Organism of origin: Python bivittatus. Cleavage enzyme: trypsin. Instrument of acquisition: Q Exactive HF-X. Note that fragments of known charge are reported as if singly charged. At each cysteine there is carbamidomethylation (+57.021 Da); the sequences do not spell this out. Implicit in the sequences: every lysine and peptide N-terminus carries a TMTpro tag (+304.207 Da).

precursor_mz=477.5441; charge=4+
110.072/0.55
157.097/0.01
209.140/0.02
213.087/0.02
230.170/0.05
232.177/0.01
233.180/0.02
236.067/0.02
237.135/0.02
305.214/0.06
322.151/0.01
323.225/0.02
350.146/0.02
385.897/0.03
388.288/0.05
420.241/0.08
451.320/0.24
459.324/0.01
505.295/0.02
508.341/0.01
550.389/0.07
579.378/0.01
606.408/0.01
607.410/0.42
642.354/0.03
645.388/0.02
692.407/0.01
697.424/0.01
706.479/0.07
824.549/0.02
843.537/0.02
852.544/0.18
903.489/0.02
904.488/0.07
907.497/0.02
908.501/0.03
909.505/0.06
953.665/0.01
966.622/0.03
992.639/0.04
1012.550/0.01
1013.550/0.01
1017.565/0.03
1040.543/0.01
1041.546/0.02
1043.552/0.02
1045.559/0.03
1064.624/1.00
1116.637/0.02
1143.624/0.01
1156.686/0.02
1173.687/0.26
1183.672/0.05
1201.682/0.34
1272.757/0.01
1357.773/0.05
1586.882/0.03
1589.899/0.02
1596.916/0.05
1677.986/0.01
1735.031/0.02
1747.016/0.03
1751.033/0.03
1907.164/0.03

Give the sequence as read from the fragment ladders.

From precursor m/z 477.5441 and charge 4+, the neutral mass comes to 1906.147 Da.

y series, C-terminal end first, starting from the mass of water plus a proton (19.018):
y1 451.320: +432.302 = K(+304.21)
y2 550.389: +99.069 = V
y3 607.410: +57.021 = G
y4 706.479: +99.069 = V
y5 843.537: +137.058 = H
Whole peptide (MH+) minus the last y ion: 1063.62 = unidentified residues

Here is the b series, read from the N-terminus and starting from a proton (1.007):
b1 420.241: +419.234 = D with the terminal +304.21
b2 852.544: +432.303 = K(+304.21)
b4 1064.624: +212.080 = maybe D + P; order not shown
b5 1201.682: +137.058 = H
b 1357.773: +156.091 = maybe R, or G + V; order not shown
From: last b ion; to: whole peptide (MH+ - H2O); difference: 531.37 = maybe K(+304.21) + V; order not shown

These singly charged ions give only part of the sequence: DK<212.080>HVGVK.

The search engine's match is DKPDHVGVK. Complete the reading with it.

The gap of 212.080 is PD, calculated 212.080.
The whole peptide comes to 1906.146 Da, against 1906.147 measured.

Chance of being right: 99%
Labelled peaks:
m/z 1064.62: b(4)
m/z 110.07: H immonium
m/z 607.41: y(3)
m/z 1201.68: b(5)
m/z 1173.69: a(5)
m/z 451.32: y(1)
m/z 852.54: b(2)
m/z 420.24: b(1)
m/z 550.39: y(2)
m/z 706.48: y(4)
m/z 305.21: cleaved tag
m/z 1183.67: b(5)-H2O
m/z 1357.77: b(7)
m/z 1907.16: precursor
m/z 824.55: a(2)
m/z 209.14: int HV-CO
m/z 843.54: y(5)
m/z 213.09: int PD
m/z 645.39: int KPD
m/z 350.15: int PDH
m/z 237.14: int HV
m/z 157.10: int VG